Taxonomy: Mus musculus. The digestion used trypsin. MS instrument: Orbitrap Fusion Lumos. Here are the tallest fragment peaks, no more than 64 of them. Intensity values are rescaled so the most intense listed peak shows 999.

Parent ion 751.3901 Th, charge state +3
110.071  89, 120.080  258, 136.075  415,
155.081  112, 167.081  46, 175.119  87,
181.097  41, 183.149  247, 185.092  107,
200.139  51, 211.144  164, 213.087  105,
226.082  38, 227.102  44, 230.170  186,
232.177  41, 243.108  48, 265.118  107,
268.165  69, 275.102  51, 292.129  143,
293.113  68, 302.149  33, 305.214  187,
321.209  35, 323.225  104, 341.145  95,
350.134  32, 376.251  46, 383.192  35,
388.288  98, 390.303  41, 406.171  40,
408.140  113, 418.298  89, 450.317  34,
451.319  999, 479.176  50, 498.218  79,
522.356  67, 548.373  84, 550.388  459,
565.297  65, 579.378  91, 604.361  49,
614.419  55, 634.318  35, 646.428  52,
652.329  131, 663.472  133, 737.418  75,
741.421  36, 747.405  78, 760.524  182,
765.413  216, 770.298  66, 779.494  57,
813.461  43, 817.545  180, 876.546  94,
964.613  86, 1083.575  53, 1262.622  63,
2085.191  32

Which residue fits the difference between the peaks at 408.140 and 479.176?
Between the peaks lies a gap of 71.036, matching alanine (A), for which the residue mass is 71.037.

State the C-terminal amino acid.
Lysine, i.e. K.

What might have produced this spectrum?
YEDAYQYQNIFGPLVK[TMTpro]
Estimated probability: 0.99

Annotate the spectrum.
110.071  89 [?], 120.080  258 [F immonium], 136.075  415 [Y immonium],
155.081  112 [internal GP], 167.081  46 [?], 175.119  87 [?],
181.097  41 [?], 183.149  247 [internal PL-CO], 185.092  107 [?],
200.139  51 [?], 211.144  164 [internal PL], 213.087  105 [?],
226.082  38 [?], 227.102  44 [?], 230.170  186 [?],
232.177  41 [?], 243.108  48 [internal QN], 265.118  107 [a2],
268.165  69 [internal GPL], 275.102  51 [b2-H2O], 292.129  143 [internal YQ],
293.113  68 [b2], 302.149  33 [internal FGP], 305.214  187 [cleaved tag],
321.209  35 [?], 323.225  104 [?], 341.145  95 [?],
350.134  32 [internal DAY], 376.251  46 [?], 383.192  35 [?],
388.288  98 [?], 390.303  41 [?], 406.171  40 [internal YQN],
408.140  113 [b3], 418.298  89 [?], 450.317  34 [?],
451.319  999 [y1], 479.176  50 [b4], 498.218  79 [?],
522.356  67 [?], 548.373  84 [?], 550.388  459 [y2],
565.297  65 [?], 579.378  91 [?], 604.361  49 [?],
614.419  55 [?], 634.318  35 [?], 646.428  52 [?],
652.329  131 [?], 663.472  133 [y3], 737.418  75 [?],
741.421  36 [?], 747.405  78 [?], 760.524  182 [y4],
765.413  216 [?], 770.298  66 [b6], 779.494  57 [?],
813.461  43 [?], 817.545  180 [y5], 876.546  94 [?],
964.613  86 [y6], 1083.575  53 [?], 1262.622  63 [?],
2085.191  32 [?]